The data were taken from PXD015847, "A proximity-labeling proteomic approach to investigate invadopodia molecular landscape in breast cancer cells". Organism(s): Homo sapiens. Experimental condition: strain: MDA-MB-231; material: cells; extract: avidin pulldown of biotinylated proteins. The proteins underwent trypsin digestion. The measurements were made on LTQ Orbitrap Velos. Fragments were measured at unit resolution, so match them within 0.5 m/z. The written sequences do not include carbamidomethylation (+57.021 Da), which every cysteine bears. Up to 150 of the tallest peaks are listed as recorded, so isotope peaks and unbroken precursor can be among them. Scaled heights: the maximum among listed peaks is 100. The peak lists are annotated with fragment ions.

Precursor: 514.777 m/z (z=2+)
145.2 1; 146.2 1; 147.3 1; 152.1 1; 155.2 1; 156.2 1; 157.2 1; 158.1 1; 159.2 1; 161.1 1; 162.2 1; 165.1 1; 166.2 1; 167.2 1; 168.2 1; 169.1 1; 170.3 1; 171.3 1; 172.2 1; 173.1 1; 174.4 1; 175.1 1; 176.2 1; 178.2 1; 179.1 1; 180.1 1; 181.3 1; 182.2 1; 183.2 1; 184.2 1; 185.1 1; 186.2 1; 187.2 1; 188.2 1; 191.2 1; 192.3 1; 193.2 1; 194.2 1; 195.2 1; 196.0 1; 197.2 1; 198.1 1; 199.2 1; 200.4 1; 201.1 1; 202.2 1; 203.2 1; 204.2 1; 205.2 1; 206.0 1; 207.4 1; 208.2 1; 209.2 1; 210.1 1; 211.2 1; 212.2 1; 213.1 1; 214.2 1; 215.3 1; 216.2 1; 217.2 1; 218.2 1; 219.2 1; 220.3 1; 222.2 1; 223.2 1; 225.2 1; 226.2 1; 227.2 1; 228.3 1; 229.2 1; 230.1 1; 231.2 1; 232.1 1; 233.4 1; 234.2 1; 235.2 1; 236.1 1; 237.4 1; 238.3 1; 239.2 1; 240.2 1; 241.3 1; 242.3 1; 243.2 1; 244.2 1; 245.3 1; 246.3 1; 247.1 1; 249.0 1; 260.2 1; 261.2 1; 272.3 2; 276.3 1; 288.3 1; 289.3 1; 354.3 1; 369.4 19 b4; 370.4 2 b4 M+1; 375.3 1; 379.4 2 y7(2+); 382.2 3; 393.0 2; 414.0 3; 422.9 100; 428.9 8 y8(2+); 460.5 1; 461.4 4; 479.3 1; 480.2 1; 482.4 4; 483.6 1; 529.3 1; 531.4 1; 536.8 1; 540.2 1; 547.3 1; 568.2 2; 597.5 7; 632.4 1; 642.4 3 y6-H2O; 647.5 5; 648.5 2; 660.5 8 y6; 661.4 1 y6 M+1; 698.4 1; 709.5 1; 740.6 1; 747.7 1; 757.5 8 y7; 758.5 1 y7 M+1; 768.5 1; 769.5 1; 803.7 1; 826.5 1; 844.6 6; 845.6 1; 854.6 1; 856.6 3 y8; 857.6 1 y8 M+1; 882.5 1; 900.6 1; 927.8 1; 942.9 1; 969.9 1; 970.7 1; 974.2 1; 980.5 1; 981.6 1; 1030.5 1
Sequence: DGVPKDRGGK
Conf.: highly likely
Mods: none
Calculated mass: 1027.5411 Da
Share of listed intensity explained: 24%
Cleavages seen: 3 of 9
Order taken from the database: D1-G2, K5-K10